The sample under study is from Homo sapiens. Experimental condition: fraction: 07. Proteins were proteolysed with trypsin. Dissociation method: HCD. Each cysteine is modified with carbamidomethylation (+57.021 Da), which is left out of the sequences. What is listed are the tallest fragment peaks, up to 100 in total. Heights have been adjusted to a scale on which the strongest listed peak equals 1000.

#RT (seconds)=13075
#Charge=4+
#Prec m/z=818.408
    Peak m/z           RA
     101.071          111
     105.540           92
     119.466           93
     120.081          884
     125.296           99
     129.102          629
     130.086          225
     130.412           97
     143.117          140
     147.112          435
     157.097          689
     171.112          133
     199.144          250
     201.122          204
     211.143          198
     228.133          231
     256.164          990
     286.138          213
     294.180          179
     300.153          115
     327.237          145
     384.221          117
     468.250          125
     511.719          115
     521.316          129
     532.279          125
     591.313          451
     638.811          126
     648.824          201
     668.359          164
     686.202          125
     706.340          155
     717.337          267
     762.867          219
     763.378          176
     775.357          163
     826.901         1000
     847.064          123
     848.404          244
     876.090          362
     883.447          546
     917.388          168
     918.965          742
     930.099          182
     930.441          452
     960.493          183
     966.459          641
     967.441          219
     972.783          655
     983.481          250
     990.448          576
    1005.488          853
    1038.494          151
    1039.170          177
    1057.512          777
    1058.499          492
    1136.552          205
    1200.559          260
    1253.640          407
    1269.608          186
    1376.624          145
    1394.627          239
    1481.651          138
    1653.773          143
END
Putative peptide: VGVVQYSHEGTFEAIQLDDERIDSLSSFK with an M+1 precursor
Match confidence: high
Elemental formula: C144H221N37O50 | Share of listed intensity explained: 57% | Bond coverage: 15 of 28 | From protein: Collagen alpha-2(VI) chain (COL6A2, P12110) | Species: Homo sapiens | Order taken from the database: V4-F12, E20-D23, S24-L25
What each peak is:
| m/z | ion |
|---|---|
| 101.071 | immonium Q |
| 120.081 | immonium F |
| 129.102 | a2 |
| 130.086 | y1-NH3 |
| 147.112 | y1 |
| 157.097 | b2 |
| 199.144 | int(VV) |
| 201.122 | int(SL) |
| 228.133 | int(VQ) |
| 256.164 | b3 |
| 294.180 | y2 |
| 384.221 | int(GVVQ) |
| 468.250 | y4 |
| 591.313 | y10^2 |
| 648.824 | y11^2 |
| 668.359 | y6 |
| 706.340 | y12^2 |
| 717.337 | b13^2 |
| 762.867 | y13^2 |
| 826.901 | y14^2 |
| 883.447 | y15^2 |
| 918.965 | y16^2 |
| 983.481 | y17^2 |
| 1005.488 | y26^3 |
| 1038.494 | y27^3 |
| 1057.512 | y28^3 |
| 1394.627 | y12-NH3 |